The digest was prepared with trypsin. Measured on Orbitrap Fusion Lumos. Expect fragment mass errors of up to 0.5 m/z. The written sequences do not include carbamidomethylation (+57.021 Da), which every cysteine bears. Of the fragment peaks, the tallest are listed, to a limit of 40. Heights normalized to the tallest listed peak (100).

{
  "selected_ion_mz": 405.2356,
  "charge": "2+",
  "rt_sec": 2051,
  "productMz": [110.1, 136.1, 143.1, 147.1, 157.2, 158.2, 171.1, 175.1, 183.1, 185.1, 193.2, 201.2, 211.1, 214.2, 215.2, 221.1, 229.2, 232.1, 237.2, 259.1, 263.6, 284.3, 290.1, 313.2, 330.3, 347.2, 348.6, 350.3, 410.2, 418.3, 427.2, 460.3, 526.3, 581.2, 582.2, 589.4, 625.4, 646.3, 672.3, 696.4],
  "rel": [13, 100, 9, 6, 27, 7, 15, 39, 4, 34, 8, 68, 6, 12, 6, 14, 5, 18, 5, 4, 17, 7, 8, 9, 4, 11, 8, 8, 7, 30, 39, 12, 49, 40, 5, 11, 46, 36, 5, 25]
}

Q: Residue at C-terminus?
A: Arginine, symbol R.

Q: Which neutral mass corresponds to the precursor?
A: In daltons, 808.457, from (m/z − 1.00728) × 2.

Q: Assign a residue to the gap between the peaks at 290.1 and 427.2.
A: The separation is 137.1, consistent with histidine (H) at residue mass 137.1.

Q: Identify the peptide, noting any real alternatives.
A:
1) LAVVHDR (confidence 0.99)

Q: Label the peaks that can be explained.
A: imm. H = 110.1, a2 or y1-H2O = 157.2, y1 = 175.1, b2 = 185.1, y4++ = 263.6, b3 = 284.3, y2 = 290.1, y5++ = 313.2, y6++ = 348.6, y3-NH3 = 410.2, y3 = 427.2, y4 = 526.3, y5 = 625.4, y6 = 696.4

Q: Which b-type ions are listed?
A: b2 and b3.